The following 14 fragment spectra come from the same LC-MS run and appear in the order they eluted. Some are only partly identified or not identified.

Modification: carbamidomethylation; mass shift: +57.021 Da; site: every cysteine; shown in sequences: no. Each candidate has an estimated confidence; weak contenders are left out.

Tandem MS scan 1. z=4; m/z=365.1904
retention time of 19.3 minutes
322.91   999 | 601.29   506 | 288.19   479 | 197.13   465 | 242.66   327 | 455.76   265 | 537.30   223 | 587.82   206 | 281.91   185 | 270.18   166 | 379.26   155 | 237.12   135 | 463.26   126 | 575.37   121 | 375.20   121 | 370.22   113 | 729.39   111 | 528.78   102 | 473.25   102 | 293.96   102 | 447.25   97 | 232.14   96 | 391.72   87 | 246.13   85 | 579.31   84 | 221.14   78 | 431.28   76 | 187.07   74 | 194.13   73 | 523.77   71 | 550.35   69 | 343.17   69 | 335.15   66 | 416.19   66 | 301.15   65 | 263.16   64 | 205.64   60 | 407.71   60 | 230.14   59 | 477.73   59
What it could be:
1. M[+15.9949]KQEPVKPEE[+14.0157]GR (less likely, 35%)
2. M[+15.9949]KQEPVKPE[+14.0157]EGR (less likely, 5%)
3. none of these (about even, 60%)
Peak assignments (first sequence):
232.14: y2 +GR
375.20: y3 +E[+14.0157]
601.29: y5 +PE
301.15: y5++
729.39: y6 +K
463.26: y8++ +PV

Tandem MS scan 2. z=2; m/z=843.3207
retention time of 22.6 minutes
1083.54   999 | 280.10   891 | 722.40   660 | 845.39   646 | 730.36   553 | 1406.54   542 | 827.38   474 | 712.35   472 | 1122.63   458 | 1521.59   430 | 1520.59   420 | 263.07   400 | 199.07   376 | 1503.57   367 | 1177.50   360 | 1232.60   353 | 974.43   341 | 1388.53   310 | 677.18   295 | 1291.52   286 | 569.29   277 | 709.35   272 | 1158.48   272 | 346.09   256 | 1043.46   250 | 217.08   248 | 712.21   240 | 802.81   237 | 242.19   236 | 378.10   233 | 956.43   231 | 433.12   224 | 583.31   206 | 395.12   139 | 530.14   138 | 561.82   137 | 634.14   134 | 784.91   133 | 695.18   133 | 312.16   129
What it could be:
1. ESLKEE[+14.0157]DESDDDNM[+15.9949] (about even, 55%)
2. ESLKE[+14.0157]EDESDDDNM[+15.9949] (less likely, 30%)
3. none of these (less likely, 15%)
Species: Homo sapiens
Peak assignments (first sequence):
280.10: y2 +NM[+15.9949]
395.12: y3 +D
712.21: y6 +SDD
217.08: b2 +ES
730.36: b6
845.39: b7 +D
974.43: b8 +E
1291.52: b11 +SDD
1406.54: b12 +D
1520.59: b13 +N
263.07: y2-NH3
378.10: y3-NH3
695.18: y6-NH3
199.07: b2-H2O
312.16: b3-H2O
569.29: b5-H2O
712.35: b6-H2O
827.38: b7-H2O
956.43: b8-H2O
1043.46: b9-H2O
1158.48: b10-H2O
1388.53: b12-H2O
1503.57: b13-NH3
242.19: int LK
346.09: int DDD
433.12: int SDDD
1521.59: b13 13C

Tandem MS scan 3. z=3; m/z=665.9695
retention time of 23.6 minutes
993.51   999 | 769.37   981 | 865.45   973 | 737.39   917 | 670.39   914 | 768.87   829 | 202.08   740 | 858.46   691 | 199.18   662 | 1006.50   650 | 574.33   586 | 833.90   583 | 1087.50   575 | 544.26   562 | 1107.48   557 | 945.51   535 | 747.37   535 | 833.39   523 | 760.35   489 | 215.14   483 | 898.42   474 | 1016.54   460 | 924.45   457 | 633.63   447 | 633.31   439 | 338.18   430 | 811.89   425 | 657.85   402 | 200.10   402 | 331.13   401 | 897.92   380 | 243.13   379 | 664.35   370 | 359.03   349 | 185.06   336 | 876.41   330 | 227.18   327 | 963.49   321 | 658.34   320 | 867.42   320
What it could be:
1. SNEEGSEEKGPEVR[+0.9840]EYR (less likely, 35%)
2. none of these (more likely than not, 65%)
Peak assignments:
338.18: y2 +YR
1006.50: y8
768.87: y13++
833.39: y14++ +E
897.92: y15++ +E
202.08: b2 +SN
331.13: b3 +E
760.35: y13-NH3++
185.06: b2-NH3
769.37: y13++ 13C
833.90: y14++ 13C
898.42: y15++ 13C

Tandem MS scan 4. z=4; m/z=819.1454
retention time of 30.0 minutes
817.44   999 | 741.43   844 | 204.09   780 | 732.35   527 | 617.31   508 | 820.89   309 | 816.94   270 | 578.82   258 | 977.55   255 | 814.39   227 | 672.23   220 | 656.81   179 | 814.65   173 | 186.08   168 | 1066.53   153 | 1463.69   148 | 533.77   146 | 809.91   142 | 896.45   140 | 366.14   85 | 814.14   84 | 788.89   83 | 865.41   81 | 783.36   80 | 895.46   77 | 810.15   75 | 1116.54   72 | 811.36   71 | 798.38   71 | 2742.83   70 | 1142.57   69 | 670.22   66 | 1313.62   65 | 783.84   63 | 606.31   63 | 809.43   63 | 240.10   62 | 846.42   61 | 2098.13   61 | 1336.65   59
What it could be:
1. QQNAESQGKAPEEQGLLPNGEPSQHSSAPQK isolated at M+2 (about even, 45%)
2. QQN[+0.9840]AESQGKAPEEQGLLPNGEPSQHSSAPQK isolated at M+1 (less likely, 5%)
3. none of these (about even, 50%)
Peak assignments (first sequence):
1066.53: y10
533.77: y10++
1463.69: y14
732.35: y14++
788.89: y15++ +L
240.10: b2-NH3
814.14: p-H2O++++
814.39: p-NH3++++
814.65: p-NH3++++ 13C

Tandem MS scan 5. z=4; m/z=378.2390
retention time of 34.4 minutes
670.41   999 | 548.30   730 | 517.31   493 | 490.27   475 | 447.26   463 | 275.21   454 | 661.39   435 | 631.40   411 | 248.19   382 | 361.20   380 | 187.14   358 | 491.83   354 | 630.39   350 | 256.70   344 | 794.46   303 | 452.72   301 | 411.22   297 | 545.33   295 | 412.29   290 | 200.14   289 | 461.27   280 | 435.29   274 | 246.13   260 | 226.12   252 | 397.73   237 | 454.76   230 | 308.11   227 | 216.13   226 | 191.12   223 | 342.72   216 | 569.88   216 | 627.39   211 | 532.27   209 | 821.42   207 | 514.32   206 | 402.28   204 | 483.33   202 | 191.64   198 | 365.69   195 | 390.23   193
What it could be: no peptide assigned

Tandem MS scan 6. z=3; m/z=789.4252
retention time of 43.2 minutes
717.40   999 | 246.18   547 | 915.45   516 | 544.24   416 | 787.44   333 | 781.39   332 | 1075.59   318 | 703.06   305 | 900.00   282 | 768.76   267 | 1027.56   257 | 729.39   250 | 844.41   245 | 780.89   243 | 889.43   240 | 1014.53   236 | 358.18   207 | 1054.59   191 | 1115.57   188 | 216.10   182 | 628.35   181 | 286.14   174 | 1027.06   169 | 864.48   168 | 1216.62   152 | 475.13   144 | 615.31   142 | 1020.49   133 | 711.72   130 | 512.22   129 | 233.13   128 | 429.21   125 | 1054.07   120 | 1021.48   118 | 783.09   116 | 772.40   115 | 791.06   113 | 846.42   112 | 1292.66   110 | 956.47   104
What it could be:
1. QSPPRAALRPAVSSSDQQSLIR isolated at M+2 (less likely, 25%)
2. Q[+0.9840]SPPRAALRPAVSSSDQQSLIR isolated at M+1 (less likely, 15%)
3. QSPPRAALRPAVSSSDQ[+0.9840]QSLIR isolated at M+1 (less likely, 10%)
4. QSPPRAALRPAVSSSDQQ[+0.9840]SLIR isolated at M+1 (less likely, 10%)
5. none of these (about even, 40%)
Peak assignments (first sequence):
772.40: y14++
864.48: y16++ +AL
900.00: y17++ +A
216.10: b2 +QS
783.09: p-NH3+++

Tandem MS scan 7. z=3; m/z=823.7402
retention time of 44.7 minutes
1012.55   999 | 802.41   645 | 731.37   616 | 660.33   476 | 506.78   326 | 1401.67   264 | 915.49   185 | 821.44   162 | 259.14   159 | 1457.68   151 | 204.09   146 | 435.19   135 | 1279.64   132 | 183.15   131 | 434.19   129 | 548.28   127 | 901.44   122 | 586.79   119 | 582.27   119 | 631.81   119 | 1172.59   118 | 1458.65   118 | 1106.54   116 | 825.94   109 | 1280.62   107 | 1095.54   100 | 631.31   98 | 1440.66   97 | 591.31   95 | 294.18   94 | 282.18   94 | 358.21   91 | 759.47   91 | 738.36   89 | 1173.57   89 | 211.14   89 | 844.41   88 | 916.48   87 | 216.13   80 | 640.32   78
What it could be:
1. TR[+0.9840]VTGDHVDLTTCPLAAGAQQEK (about even, 40%)
2. none of these (about even, 60%)
Peak assignments:
660.33: y6
731.37: y7 +A
802.41: y8 +A
915.49: y9 +L
1012.55: y10 +P
506.78: y10++
1172.59: y11 +C
586.79: y11++
259.14: b2 +TR[+0.9840]
358.21: b3 +V
631.31: b6 +TGD
1095.54: b10
548.28: b10++
1457.68: b13 +TTC
1279.64: b12-H2O
1280.62: b12-NH3
640.32: b12-H2O++
1440.66: b13-NH3
183.15: int PL-CO
211.14: int PL
282.18: int PLA

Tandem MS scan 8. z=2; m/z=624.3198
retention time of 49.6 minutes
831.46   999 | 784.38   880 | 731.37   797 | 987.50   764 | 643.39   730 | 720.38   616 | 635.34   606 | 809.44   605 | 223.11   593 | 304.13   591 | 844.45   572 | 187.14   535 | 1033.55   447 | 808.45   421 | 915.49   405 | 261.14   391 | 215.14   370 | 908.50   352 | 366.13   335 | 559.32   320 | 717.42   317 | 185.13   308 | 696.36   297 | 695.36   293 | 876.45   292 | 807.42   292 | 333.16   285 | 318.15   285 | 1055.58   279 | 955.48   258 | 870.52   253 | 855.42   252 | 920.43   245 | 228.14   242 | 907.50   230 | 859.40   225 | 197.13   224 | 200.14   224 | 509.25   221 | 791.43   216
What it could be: no reliable match

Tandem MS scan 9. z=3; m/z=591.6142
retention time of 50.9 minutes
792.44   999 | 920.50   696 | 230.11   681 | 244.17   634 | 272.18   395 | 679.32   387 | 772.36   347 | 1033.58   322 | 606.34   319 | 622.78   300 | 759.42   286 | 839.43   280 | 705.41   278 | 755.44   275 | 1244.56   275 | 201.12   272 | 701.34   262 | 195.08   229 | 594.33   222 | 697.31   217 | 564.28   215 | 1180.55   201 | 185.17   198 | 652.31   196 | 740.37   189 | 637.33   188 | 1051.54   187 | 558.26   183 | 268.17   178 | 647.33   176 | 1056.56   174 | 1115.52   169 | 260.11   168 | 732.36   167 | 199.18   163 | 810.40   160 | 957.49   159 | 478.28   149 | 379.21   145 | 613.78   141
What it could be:
1. TQWIEGDELHLEM[+15.9949]R (highly likely, 90%)
Theoretical neutral mass: 1771.8199 Da
Explained intensity: 30%
Species: Homo sapiens
Peak assignments:
564.28: y4
701.34: y5 +H
1115.52: y9
558.26: y9++
1244.56: y10 +E
622.78: y10++
679.32: y11++ +I
772.36: y12++ +W
230.11: b2 +TQ
613.78: y10-H2O++
647.33: y11-CH4SO++
740.37: y12-CH4SO++

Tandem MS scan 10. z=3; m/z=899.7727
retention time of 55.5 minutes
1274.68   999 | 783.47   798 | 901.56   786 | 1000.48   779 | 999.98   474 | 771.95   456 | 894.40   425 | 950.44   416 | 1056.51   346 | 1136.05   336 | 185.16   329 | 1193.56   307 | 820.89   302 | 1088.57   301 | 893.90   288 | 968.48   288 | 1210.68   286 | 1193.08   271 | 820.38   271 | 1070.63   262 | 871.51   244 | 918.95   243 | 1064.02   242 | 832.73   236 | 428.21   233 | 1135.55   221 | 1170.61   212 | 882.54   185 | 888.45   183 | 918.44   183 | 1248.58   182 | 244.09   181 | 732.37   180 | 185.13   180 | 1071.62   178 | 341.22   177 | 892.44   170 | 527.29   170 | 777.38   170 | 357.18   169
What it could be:
1. AIQDGTIVLM[+15.9949]GTYDDGATKLNDE[+14.0157]AR (less likely, 30%)
2. none of these (more likely than not, 70%)
Peak assignments:
1088.57: y10
820.38: y15++
893.90: y16++ +M[+15.9949]
950.44: y17++ +L
999.98: y18++ +V
1056.51: y19++ +I
1135.55: y21++ +GT
185.13: b2 +AI
428.21: b4 +QD
918.44: y17-CH4SO++
1248.58: y23-NH3++
244.09: int DGA
357.18: int IQD
820.89: y15++ 13C
894.40: y16++ 13C
918.95: y17-CH4SO++ 13C
1000.48: y18++ 13C
1136.05: y21++ 13C

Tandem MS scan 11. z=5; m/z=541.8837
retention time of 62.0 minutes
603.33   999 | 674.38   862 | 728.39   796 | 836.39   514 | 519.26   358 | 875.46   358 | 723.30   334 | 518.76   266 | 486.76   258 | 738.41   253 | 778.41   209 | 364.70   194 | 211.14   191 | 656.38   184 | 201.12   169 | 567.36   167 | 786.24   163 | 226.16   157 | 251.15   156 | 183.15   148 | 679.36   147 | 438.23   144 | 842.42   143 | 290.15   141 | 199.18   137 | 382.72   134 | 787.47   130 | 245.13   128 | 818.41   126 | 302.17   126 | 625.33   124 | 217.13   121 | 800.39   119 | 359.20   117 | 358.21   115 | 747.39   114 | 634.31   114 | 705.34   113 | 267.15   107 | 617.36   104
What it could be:
1. LHKGENIEDIPKEVLM[+15.9949]DCAHLVK isolated at M+1 (more likely than not, 75%)
2. none of these (less likely, 25%)
Peak assignments:
567.36: y5
842.42: y7 +DC
778.41: y13++
519.26: y13+++
251.15: b2 +LH
679.36: b6
518.76: b9++ +IED

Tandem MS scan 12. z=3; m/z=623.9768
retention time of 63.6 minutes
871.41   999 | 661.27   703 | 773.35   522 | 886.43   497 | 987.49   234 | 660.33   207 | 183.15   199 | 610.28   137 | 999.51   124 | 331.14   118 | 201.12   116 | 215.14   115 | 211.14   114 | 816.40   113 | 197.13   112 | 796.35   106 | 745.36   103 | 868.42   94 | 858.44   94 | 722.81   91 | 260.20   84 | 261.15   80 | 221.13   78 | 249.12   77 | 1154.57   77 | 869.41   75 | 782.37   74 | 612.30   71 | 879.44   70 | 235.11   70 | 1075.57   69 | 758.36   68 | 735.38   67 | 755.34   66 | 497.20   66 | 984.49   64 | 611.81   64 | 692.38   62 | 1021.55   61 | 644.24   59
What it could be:
1. THE[+14.0157]DLYIIPIPNCDR (more likely than not, 75%)
2. THED[+14.0157]LYIIPIPNCDR (less likely, 10%)
3. none of these (less likely, 15%)
Species: Homo sapiens
Peak assignments (first sequence):
661.27: y5
331.14: y5++
871.41: y7 +PI
984.49: y8 +I
816.40: y13++
497.20: b4
610.28: b5 +L
773.35: b6 +Y
886.43: b7 +I
999.51: b8 +I
644.24: y5-NH3
755.34: b6-H2O
868.42: b7-H2O
858.44: a7
183.15: int IP-CO
211.14: int IP

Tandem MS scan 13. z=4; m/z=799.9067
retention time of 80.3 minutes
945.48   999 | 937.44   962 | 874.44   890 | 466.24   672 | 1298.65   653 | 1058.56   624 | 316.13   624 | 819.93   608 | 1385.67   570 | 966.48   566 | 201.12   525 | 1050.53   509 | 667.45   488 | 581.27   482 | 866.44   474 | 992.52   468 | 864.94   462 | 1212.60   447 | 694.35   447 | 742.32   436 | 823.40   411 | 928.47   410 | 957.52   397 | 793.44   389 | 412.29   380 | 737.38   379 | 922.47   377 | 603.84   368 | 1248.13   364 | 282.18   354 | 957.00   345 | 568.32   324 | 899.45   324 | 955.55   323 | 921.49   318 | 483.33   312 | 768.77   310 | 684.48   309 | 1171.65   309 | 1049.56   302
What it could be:
1. LSVNSVTAGDYSRPLHISTFINELDSGFR isolated at M+1 (more likely than not, 75%)
2. LSVN[+0.9840]SVTAGDYSRPLHISTFINELDSGFR (less likely, 15%)
Species: Homo sapiens
Peak assignments (first sequence):
466.24: y4
581.27: y5 +D
694.35: y6 +L
823.40: y7 +E
937.44: y8 +N
1050.53: y9 +I
1298.65: y11 +TF
1385.67: y12 +S
1212.60: y21++
1248.13: y22++ +A
201.12: b2 +LS
866.44: y15-NH3++
992.52: y17-H2O++
282.18: b3-H2O

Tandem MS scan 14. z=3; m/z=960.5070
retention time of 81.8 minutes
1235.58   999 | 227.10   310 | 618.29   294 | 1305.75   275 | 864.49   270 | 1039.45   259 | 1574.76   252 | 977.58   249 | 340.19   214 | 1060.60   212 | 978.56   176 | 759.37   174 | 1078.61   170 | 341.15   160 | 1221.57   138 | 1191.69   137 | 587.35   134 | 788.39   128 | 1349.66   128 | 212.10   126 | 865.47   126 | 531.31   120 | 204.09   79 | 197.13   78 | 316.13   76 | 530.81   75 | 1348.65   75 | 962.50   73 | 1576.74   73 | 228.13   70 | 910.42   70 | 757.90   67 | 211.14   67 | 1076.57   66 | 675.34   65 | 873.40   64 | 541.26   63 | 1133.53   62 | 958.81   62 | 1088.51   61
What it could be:
1. LPIPESQVITINPELPVEEAAE[+14.0157]DYAK (less likely, 15%)
2. LPIPESQVITINPELPVEE[+14.0157]AAEDYAK (less likely, 15%)
3. none of these (more likely than not, 70%)
Peak assignments (first sequence):
910.42: y8
1039.45: y9 +E
1235.58: y11 +PV
618.29: y11++
1348.65: y12 +L
1574.76: y14 +PE
211.14: b2 +LP
864.49: b8
977.58: b9 +I
1078.61: b10 +T
1191.69: b11 +I
1305.75: b12 +N
1060.60: b10-H2O
197.13: int PV
212.10: int NP
227.10: int PE
228.13: int QV
340.19: int IPE
341.15: int NPE
541.26: int PESQV

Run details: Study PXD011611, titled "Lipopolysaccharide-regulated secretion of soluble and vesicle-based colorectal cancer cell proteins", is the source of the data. organism=Homo sapiens. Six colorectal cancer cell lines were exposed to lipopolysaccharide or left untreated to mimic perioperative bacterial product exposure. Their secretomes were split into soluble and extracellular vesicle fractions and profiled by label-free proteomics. Experimental condition: health: colorectal cancer. Enzyme used for proteolysis: trypsin. Instrument used: Q Exactive. Fragmentation used: HCD.